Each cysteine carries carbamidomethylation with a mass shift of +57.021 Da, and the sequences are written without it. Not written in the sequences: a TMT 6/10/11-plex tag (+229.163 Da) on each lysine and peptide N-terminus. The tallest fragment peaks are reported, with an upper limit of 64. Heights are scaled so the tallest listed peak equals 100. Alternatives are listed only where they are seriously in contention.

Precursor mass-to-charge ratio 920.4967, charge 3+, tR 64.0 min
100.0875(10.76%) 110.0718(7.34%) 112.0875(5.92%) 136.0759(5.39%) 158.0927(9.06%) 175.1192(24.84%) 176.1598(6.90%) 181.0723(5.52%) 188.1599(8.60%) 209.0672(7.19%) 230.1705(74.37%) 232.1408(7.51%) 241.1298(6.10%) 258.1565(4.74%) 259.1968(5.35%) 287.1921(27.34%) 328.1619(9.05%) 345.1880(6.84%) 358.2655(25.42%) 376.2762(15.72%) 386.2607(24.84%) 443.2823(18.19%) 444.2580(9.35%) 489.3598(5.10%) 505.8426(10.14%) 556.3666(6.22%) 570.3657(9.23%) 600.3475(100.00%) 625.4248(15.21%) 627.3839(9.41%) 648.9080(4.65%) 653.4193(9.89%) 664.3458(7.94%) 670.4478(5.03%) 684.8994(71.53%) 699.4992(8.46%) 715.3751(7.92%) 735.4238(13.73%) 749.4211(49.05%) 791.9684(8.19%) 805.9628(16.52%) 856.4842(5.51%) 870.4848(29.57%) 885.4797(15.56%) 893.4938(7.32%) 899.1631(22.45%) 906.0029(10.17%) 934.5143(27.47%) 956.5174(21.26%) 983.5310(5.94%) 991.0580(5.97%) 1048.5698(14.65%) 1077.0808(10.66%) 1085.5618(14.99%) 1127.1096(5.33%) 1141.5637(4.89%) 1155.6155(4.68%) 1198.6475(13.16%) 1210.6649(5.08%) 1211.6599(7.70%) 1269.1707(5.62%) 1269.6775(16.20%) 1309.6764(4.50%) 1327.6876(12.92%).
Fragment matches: 175.1192 y1 | 664.3458 y6 | 287.1921 b1 | 386.2607 b2 | 443.2823 b3 | 653.4193 b5 | 505.8426 b6++ | 570.3657 b7++ | 627.3839 b8++ | 684.8994 b9++ | 749.4211 b10++ | 805.9628 b11++ | 870.4848 b12++ | 906.0029 b13++ | 934.5143 b14++ | 991.0580 b15++ | 1048.5698 b16++ | 1077.0808 b17++ | 158.0927 y1-NH3 | 258.1565 y2-CH4SO | 345.1880 y3-CH4SO | 444.2580 y4-CH4SO | 600.3475 y6-CH4SO | 715.3751 y7-CH4SO | 885.4797 y9-CH4SO | 956.5174 y10-CH4SO | 1085.5618 y11-CH4SO | 1198.6475 y12-CH4SO | 1327.6876 y13-CH4SO | 1210.6649 b20-H2O++ | 259.1968 a1 | 358.2655 a2 | 625.4248 a5 | 899.1631 prec-CH4SO+++ | 112.0875 Imm-R-NH3 | 230.1705 intact tag
Match: GVGPIKENDEIEAGIDGVVSM(+15.99)R, 0.99
Modifications: oxidation on M21; Calculated mass: 2758.4577 Da; Mass error: +3.8 ppm; Share of listed intensity explained: 78%; Backbone bonds with an ion: 17 of 21; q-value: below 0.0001; Protein's organism: Mus musculus; Neutral mass: 2758.468 Da

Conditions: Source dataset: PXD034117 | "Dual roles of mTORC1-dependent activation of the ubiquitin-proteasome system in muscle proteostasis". Taxon: Mus musculus. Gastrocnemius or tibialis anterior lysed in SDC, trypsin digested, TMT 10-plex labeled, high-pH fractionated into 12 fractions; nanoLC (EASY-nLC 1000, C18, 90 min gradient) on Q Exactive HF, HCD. Sample details: material: skeletal muscle. Protease used: trypsin. The instrument used was Q Exactive HF.